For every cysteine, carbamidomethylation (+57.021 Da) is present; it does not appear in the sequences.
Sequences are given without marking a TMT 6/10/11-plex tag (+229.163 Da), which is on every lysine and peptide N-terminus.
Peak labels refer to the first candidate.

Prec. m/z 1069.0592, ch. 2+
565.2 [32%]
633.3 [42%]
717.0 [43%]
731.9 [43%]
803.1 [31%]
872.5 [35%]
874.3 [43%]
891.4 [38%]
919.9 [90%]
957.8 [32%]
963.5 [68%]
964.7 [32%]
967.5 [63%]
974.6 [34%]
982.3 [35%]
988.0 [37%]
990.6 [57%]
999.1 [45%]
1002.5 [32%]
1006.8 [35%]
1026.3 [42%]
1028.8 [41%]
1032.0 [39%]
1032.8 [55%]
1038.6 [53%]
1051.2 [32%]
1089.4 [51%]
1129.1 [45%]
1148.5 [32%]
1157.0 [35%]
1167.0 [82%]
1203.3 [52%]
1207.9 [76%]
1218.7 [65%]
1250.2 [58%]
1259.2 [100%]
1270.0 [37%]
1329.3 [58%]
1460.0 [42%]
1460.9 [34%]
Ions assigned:
mz,ion
565.2,b3+
990.6,b7+
1218.7,y11+
1460.0,y13+
1460.9,y13+ isotope
Rank 1: TAYILQAVESAWEGVDR
Chance of being right: 90%
PTMs: only the fixed ones; Chemical formula: C93[13C]4H150N23[15N]O30; Theoretical neutral mass: 2136.1054 Da; Error: -0.7 ppm; Backbone bonds with an ion: 4 of 16; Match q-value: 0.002; Protein match: Activating signal cointegrator 1 complex subunit 2 (ASCC2, Q9H1I8); Residues: 392-408; Neutral mass: 2136.104 Da; Stretches of unproven order: T1-Y3, L5-Q6, V8-R17

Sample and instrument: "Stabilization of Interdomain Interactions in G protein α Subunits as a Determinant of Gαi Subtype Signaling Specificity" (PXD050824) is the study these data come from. Sample organism: Homo sapiens. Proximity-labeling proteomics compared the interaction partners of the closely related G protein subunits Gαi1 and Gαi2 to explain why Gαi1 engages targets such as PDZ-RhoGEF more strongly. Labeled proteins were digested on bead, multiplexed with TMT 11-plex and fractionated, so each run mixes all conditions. Digested with trypsin. Instrument and fragmentation method: Orbitrap Fusion, CID. Expect fragment mass errors of up to 0.5 m/z.